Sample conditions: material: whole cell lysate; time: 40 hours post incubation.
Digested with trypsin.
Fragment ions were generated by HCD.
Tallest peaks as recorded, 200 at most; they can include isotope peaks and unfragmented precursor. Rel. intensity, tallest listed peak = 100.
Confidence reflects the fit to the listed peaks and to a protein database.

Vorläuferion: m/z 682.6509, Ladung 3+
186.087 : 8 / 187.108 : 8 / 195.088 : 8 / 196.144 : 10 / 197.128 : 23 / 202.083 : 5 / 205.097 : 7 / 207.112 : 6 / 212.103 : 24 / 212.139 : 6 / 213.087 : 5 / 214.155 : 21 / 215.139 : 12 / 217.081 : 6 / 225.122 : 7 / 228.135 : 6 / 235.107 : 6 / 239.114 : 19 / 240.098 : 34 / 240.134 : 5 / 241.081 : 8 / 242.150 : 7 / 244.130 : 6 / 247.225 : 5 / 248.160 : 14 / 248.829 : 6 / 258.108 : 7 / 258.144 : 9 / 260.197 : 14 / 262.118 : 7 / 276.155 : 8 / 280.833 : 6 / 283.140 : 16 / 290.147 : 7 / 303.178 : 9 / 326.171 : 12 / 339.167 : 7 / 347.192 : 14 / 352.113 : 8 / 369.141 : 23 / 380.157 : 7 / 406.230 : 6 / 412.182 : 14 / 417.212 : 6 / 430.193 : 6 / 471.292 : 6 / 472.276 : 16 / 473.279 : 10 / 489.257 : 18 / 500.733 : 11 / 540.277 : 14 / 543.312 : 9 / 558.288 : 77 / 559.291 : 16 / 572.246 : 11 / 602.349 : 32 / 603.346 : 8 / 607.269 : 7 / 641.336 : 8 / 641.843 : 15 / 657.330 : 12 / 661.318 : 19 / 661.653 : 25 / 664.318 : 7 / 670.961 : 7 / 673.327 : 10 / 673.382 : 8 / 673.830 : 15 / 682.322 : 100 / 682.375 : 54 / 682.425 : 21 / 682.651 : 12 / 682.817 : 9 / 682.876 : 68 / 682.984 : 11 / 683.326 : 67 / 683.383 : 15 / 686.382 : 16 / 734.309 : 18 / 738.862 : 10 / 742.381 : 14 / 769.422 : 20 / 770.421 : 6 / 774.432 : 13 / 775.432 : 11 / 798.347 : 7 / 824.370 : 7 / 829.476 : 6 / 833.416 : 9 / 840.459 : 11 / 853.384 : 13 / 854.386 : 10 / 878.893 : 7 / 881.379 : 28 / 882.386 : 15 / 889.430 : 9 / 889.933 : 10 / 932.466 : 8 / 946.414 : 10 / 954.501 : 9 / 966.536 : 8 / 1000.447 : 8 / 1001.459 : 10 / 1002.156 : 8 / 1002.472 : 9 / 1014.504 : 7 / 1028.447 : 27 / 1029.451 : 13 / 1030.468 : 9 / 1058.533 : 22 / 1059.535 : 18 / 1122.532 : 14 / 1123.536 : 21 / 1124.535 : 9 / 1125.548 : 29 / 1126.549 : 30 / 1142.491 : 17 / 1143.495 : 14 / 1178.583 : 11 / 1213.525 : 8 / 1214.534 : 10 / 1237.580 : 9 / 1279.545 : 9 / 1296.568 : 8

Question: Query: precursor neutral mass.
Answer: Using (m/z − 1.00728) × 3, the mass is 2044.931 Da.

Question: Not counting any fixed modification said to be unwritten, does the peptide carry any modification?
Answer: Modified: yes (oxidation on M11).

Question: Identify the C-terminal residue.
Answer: Residue: lysine (K).

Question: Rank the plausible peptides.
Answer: GFDEREFFNAM[Oxidation]KPNAEK
Confidence: 0.99

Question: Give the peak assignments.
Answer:
| m/z | ion |
|---|---|
| 558.288 | y5+ |
| 881.379 | b7+ |
| 1028.447 | b8+ |
| 661.653 | parent-CH4SO+++ M+1 |
| 769.422 | y7-CH4SO+ |
| 661.318 | parent-CH4SO+++ |
| 734.309 | b6+ |
| 1142.491 | b9+ |
| 559.291 | y5+ M+1 |
| 686.382 | y6+ |
| 283.140 | internal-PNA |
| 882.386 | b7+ M+1 |
| 1143.495 | b9+ M+1 |
| 540.277 | y5-H2O+ |
| 347.192 | y3+ |
| 412.182 | internal-PNAE |
| 1029.451 | b8+ M+1 |
| 853.384 | a7+ |
| 682.651 | parent+++ |
| 840.459 | y8-CH4SO+ |
| 682.984 | parent+++ M+1 |
| 854.386 | a7+ M+1 |
| 1001.459 | a8+ M+1 |
| 1214.534 | b10+ M+1 |
| 258.144 | y2-H2O+ |
| 954.501 | y9-CH4SO+ |
| 833.416 | y7+ |
| 276.155 | y2+ |
| 1296.568 | b11-CH4SO+ |
| 1000.447 | a8+ |
| 1213.525 | b10+ |
| 607.269 | b10++ |
| 205.097 | b2+ |
| 417.212 | y7++ |
| 770.421 | y7-CH4SO+ M+1 |

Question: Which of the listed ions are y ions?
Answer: y2, y3, y5, y6 and y7.

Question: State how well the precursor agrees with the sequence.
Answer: -0.2 ppm, based on a calculated m/z of 682.6510.